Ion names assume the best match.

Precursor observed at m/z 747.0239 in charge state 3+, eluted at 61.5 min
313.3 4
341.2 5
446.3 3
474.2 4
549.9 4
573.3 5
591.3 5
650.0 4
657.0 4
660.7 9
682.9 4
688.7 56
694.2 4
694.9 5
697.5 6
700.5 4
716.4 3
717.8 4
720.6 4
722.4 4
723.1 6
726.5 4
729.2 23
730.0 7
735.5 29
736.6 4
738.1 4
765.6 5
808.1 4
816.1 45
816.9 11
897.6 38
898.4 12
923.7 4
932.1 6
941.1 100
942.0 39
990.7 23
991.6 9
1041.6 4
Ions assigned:
549.9,y9^2+
650.0,y11^2+
700.5,y12^2+
729.2,y13^2+
816.1,y14^2+
941.1,y16^2+
990.7,y17^2+
660.7,y17^3+
341.2,b4-H2O
591.3,b6-H2O
897.6,y15^2+ or b16^2+
Putative peptide: TGTVSYC[Propionamide]GTSLNC[Carbamidomethyl]QHIAVTR (35%)

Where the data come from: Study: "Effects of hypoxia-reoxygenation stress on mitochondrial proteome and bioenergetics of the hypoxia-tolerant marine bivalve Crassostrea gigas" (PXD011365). Origin (species): Magallana gigas. Sample details: material: gill mitochondria; extract: phosphoprotein-enriched mitochondrial proteins. Enzymatic digestion was performed using trypsin. The experiment used CID for fragmentation. Fragment m/z values are accurate only to about 0.5.